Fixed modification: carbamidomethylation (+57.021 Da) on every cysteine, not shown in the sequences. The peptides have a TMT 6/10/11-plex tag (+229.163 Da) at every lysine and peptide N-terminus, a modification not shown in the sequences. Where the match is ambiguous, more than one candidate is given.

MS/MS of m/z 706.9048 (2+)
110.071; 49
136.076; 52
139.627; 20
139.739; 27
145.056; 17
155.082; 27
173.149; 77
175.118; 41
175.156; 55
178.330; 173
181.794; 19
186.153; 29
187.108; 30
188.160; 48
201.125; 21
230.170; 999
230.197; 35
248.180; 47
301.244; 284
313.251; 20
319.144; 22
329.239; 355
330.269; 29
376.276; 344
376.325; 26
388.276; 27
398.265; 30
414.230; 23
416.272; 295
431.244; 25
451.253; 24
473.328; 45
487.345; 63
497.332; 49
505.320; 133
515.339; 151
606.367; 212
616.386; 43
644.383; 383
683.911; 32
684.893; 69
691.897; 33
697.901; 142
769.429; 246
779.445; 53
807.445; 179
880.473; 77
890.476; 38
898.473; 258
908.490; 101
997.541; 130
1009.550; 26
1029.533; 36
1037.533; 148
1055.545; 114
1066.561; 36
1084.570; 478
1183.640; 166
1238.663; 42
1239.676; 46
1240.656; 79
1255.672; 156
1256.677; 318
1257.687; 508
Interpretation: VSVEYTEK
Est. probability: 99%
Mods: only the fixed ones; Molecular formula: C58[13C]8H107N11[15N]2O20; Mass error: -1.0 ppm; Matched intensity: 67%; Bonds covered: 7 of 7; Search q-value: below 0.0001; Neutral mass: 1411.795 Da; Order not shown by the fragments: none
Explained peaks:
m/z 230.170: cleaved tag
m/z 1084.570: y7+
m/z 644.383: b4+
m/z 329.239: b1+
m/z 376.276: y1+
m/z 416.272: b2+
m/z 301.244: a1+
m/z 898.473: y5+
m/z 769.429: y4+
m/z 606.367: y3+
m/z 807.445: b5+
m/z 515.339: b3+
m/z 1037.533: b7+
m/z 697.901: parent-H2O++
m/z 505.320: y2+
m/z 997.541: y6+
m/z 908.490: b6+
m/z 487.345: a3+
m/z 779.445: a5+
m/z 136.076: Y immonium
m/z 497.332: b3-H2O+
m/z 616.386: a4+
m/z 890.476: b6-H2O+
m/z 1066.561: y7-H2O+
m/z 398.265: b2-H2O+
m/z 187.108: int. SV
m/z 388.276: a2+

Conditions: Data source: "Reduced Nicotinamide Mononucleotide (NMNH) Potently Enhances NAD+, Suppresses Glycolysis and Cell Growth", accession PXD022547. Sample origin: Homo sapiens. Sample conditions: material: cultured cells. Cleavage enzyme: trypsin. The instrument in this experiment was Orbitrap Fusion Lumos; ions were fragmented by HCD.